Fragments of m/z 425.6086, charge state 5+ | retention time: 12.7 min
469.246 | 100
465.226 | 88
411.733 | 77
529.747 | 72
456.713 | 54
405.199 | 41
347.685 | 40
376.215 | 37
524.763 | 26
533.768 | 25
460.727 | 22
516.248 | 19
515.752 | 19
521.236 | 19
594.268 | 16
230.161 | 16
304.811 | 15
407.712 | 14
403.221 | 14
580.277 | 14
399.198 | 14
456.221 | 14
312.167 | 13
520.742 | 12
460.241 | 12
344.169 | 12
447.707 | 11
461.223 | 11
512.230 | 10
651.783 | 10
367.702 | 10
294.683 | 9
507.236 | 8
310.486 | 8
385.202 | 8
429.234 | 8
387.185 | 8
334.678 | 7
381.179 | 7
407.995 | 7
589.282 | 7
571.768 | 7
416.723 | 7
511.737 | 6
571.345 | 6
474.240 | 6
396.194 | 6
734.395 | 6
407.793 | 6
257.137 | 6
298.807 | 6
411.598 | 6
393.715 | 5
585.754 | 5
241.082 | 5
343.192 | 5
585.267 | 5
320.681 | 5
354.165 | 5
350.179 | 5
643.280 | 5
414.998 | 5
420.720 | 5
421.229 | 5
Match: KRDREEDEEDAYERRK
Conf.: high
Mods: none; Elemental formula: C85H138N30O34; Monoisotopic mass: 2122.9992 Da; Explained intensity: 64%; Protein's organism: Homo sapiens; Neutral mass: 2123.007 Da; Residues whose order the peaks leave open: K1-E5, R14-K16
Marked peaks: [(230.16, "y3²⁺"), (294.68, "y4²⁺"), (376.22, "y5²⁺"), (411.73, "y6²⁺"), (469.25, "y7²⁺"), (533.77, "y8²⁺"), (399.20, "y9³⁺"), (343.19, "b5²⁺"), (407.71, "b6²⁺"), (465.23, "b7²⁺"), (310.49, "b7³⁺"), (529.75, "b8²⁺"), (594.27, "b9²⁺"), (651.78, "b10²⁺"), (734.40, "y5-NH3"), (367.70, "y5-NH3²⁺"), (403.22, "y6-NH3²⁺"), (460.24, "y7-H2O²⁺"), (524.76, "y8-H2O²⁺"), (589.28, "y9-H2O²⁺"), (334.68, "b5-NH3²⁺"), (456.22, "b7-H2O²⁺"), (456.71, "b7-NH3²⁺"), (520.74, "b8-H2O²⁺"), (521.24, "b8-NH3²⁺"), (585.27, "b9-H2O²⁺"), (585.75, "b9-NH3²⁺")]

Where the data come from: The material is from Homo sapiens. The sample: strain: U2OS; treatment: untreated; time: 0 h; extract: His10-SUMO-2 conjugate purification (denaturing). Proteins were proteolysed with trypsin. The fragments were produced by HCD.